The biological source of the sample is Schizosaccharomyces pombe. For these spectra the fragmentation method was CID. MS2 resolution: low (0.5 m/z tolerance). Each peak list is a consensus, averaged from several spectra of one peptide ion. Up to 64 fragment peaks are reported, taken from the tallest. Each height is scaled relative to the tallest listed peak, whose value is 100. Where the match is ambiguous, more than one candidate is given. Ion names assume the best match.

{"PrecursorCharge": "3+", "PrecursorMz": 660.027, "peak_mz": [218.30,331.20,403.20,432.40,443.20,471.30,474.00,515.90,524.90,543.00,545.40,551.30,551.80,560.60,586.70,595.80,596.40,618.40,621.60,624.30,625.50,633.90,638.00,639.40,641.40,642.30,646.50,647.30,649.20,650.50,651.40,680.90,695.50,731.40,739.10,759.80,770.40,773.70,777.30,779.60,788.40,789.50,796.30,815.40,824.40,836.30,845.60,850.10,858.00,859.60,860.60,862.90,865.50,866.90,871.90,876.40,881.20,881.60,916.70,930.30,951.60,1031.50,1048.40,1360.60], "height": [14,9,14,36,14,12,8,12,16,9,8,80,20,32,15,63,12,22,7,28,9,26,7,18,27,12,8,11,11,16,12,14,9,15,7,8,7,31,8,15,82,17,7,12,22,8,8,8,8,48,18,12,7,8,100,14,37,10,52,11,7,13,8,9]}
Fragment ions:
ion	m/z
y(2)+ +AK	218.30
y(3)+ +L	331.20
y(4)+ +T	432.40
y(5)+ +W	618.40
y(6)+ +I	731.40
y(7)+ +G	788.40
y(8)+ +A	859.60
y(10)+ +TA	1031.50
b(4)+	403.20
b(8)+	777.30
b(9)+ +V	876.40
b(11)+ +AT	1048.40
b(11)++	524.90
b(12)++ +A	560.60
b(13)++ +A	595.80
b(14)++ +G	624.30
b(15)+ +I	1360.60
b(15)++	680.90
b(16)++ +W	773.70
b(17)++ +T	824.40
b(18)++ +L	881.20
b(19)++ +A	916.70
y(7)-H2O+	770.40
y(11)-H2O++	543.00
y(16)-H2O++	779.60
b(7)-H2O+	646.50
b(18)-H2O++ or y(18)-H2O++	871.90
y(7)+ 13C	789.50
y(8)+ 13C	860.60
Assignment: AM[Oxidation]AISSSLVATAAGIWTLAK
Conf.: 99%
Close rivals: -
PTMs: oxidation on M2
Monoisotopic mass: 1977.0605 Da
Matched intensity: 62%
Backbone bonds with an ion: 13 of 19
From protein: Mitochondrial import inner membrane translocase subunit tim23 (tim23, Q9USM7)
Location: 183-202
Residues the ladder does not order: A1-I4, S5-L8